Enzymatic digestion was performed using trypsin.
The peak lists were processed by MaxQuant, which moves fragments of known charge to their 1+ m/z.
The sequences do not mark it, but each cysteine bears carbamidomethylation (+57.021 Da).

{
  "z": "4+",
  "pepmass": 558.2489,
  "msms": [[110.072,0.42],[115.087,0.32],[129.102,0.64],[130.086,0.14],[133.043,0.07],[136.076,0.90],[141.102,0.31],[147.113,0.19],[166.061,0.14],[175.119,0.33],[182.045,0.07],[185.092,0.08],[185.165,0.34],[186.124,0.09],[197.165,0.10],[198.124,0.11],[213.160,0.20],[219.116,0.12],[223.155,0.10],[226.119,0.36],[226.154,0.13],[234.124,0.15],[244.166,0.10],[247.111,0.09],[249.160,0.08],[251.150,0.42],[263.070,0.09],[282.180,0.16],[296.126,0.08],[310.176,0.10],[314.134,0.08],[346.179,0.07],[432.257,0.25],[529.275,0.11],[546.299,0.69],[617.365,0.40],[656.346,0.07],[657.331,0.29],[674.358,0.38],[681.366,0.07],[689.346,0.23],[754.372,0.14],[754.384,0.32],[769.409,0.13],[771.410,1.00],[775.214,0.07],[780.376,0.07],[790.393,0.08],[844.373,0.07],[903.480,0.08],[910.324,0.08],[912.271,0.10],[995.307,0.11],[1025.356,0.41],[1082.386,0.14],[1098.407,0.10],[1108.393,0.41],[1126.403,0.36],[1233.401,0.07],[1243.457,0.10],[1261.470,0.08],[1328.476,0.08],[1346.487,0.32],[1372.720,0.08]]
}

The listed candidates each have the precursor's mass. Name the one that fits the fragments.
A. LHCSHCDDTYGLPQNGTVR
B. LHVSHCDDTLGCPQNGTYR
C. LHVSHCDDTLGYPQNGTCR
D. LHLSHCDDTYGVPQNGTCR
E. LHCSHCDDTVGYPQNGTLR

Answer: A

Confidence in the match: secure, 99%
Peak identities: 110.072 imm. H, 133.043 imm. C(cam), 136.076 imm. Y, 175.119 y1, 198.124 internal PQ-CO, 223.155 a2, 226.119 internal PQ, 251.150 b2, 432.257 y4, 529.275 y5-NH3, 546.299 y5, 656.346 y6-H2O, 657.331 y6-NH3, 674.358 y6, 754.384 y7-NH3, 771.410 y7, 910.324 b7, 1025.356 b8, 1098.407 a9, 1108.393 b9-H2O, 1126.403 b9, 1328.476 b11-H2O, 1346.487 b11